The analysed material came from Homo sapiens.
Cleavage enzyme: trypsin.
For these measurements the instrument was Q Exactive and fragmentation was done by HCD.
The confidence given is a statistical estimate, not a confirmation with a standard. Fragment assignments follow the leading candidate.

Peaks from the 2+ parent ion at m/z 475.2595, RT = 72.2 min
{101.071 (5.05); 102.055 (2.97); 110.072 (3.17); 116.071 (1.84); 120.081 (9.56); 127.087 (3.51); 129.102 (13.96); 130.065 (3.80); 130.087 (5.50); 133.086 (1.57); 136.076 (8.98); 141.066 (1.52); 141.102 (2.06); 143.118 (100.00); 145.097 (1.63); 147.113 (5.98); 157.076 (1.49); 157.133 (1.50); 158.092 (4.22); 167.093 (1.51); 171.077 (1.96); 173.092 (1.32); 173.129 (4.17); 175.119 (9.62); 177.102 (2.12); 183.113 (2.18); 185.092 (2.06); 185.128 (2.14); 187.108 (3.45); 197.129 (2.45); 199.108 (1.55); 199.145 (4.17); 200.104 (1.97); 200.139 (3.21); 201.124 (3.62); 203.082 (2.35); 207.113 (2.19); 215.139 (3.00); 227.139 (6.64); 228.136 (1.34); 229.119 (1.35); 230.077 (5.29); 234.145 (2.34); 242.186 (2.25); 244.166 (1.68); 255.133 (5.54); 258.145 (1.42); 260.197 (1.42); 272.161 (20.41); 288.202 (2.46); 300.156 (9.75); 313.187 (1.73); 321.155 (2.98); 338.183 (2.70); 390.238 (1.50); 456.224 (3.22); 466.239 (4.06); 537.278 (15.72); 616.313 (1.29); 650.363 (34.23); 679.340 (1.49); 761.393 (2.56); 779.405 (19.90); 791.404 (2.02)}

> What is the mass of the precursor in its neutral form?
Computed: 948.504 Da. Method: (m/z − 1.00728) × 2.

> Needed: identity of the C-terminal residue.
Arginine [R].

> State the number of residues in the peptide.
Its length is 7 residues.

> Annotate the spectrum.
- 175.12: y1
- 338.18: y2
- 466.24: y3
- 537.28: y4
- 650.36: y5
- 779.41: y6
- 300.16: b2
- 158.09: y1-NH3
- 321.16: y2-NH3
- 761.39: y6-H2O
- 143.12: a1
- 272.16: a2
- 157.13: int LA-CO
- 185.13: int LA
- 200.10: int AQ
- 313.19: int LAQ
- 101.07: imm(Q)
- 102.06: imm(E)
- 136.08: imm(Y)

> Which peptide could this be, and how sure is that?
1) [+57.0215]-LELAQYR (prob. 0.85)
2) anything else (prob. 0.15)

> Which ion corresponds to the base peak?
The peak at m/z 143.118 is the ion a1, which here means the first residue (L), charge 1+, minus CO.

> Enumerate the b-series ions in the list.
b2.